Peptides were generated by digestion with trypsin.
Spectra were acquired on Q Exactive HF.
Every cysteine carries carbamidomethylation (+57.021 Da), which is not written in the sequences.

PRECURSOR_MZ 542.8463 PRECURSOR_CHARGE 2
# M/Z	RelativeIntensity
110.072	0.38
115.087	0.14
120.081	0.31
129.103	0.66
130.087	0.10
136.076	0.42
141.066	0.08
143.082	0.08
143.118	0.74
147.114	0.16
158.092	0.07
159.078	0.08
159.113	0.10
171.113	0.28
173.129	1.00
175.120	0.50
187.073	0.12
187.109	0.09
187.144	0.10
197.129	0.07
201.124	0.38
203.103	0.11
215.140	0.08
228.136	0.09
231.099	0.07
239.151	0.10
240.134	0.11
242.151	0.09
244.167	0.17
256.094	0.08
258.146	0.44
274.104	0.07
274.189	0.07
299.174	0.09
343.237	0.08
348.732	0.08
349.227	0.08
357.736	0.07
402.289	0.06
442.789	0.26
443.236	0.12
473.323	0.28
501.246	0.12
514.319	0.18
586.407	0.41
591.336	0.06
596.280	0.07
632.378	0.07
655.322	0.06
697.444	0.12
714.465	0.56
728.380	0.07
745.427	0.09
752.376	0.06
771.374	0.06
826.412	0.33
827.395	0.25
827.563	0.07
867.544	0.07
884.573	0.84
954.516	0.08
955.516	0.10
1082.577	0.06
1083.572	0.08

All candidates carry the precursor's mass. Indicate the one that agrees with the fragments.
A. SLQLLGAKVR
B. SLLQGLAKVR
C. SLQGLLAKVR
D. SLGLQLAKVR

The answer is D. A count of matched b and y ions gives 7 for A, 8 for B, 8 for C and 11 for D.

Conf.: 99%
Fragment matches: int LG-CO (143.118), y1-NH3 (158.092), int LG (171.113), a2 (173.129), y1 (175.120), b2 (201.124), b3-H2O (240.134), int LQ (242.151), b3 (258.146), y2 (274.189), int GLQ (299.174), y6-NH3²⁺ (349.227), y6²⁺ (357.736), y3 (402.289), y8²⁺ (442.789), y4 (473.323), y5 (586.407), y6-NH3 (697.444), y6 (714.465), y8-NH3 (867.544), y8 (884.573)